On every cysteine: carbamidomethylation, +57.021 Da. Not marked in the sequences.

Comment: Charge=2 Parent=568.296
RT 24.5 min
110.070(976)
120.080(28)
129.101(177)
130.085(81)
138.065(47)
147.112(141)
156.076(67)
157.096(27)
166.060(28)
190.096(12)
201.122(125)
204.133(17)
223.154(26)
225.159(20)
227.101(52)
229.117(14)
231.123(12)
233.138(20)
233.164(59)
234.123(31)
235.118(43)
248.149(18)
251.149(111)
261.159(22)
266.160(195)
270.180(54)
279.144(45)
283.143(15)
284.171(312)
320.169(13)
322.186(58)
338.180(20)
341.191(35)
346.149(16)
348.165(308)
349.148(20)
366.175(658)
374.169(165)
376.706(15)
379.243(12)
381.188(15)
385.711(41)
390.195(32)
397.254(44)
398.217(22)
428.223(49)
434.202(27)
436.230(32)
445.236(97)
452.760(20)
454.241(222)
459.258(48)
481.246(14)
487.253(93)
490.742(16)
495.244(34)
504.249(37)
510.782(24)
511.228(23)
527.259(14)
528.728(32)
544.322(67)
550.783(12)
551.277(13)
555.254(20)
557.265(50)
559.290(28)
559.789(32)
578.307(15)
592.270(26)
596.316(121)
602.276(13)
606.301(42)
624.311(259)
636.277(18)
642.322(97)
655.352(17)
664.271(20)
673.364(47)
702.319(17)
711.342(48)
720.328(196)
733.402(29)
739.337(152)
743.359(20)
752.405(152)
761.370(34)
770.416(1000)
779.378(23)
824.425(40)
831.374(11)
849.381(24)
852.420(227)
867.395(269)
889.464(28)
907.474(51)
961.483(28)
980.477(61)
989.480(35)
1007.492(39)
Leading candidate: DLHPEFIHK
Match probability: 99%
PTMs: none
Formula: C53H78N14O14
Explained intensity: 76%
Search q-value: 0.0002
Protein match: DNA polymerase III subunit alpha (Fjoh_1310, A5FKC9)
Observed mass: 1134.577 Da
Order taken from the database: none
What each peak is:
* 147.112 = y1
* 284.171 = y2
* 397.254 = y3
* 544.322 = y4
* 673.364 = y5
* 770.416 = y6
* 385.711 = y6(2+)
* 907.474 = y7
* 454.241 = y7(2+)
* 510.782 = y8(2+)
* 229.117 = b2
* 366.175 = b3
* 592.270 = b5
* 739.337 = b6
* 852.420 = b7
* 989.480 = b8
* 495.244 = b8(2+)
* 129.101 = y1-H2O
* 130.085 = y1-NH3
* 266.160 = y2-H2O
* 379.243 = y3-H2O
* 655.352 = y5-H2O
* 752.405 = y6-H2O
* 376.706 = y6-H2O(2+)
* 889.464 = y7-H2O
* 445.236 = y7-H2O(2+)
* 348.165 = b3-H2O
* 201.122 = a2
* 338.180 = a3
* 711.342 = a6
* 824.425 = a7
* 961.483 = a8
* 559.290 = precursor-H2O(2+)
* 223.154 = internal LH-CO
* 227.101 = internal PE
* 233.164 = internal FI-CO
* 235.118 = internal HP
* 251.149 = internal LH
* 261.159 = internal FI
* 374.169 = internal PEF
* 398.217 = internal FIH
* 487.253 = internal PEFI
* 511.228 = internal HPEF
* 527.259 = internal EFIH
* 624.311 = internal PEFIH
* 110.070 = imm. H
* 120.080 = imm. F
* 559.789 = precursor-H2O(2+) 13C

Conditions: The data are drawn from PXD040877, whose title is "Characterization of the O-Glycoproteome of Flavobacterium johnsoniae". The sample was prepared from Flavobacterium johnsoniae UW101. Experimental condition: strain: UW101; material: soluble fraction; extract: SDS-PAGE gel bands, trypsin digest. The peptides come from proteins digested with trypsin. The data come from Orbitrap Fusion Lumos.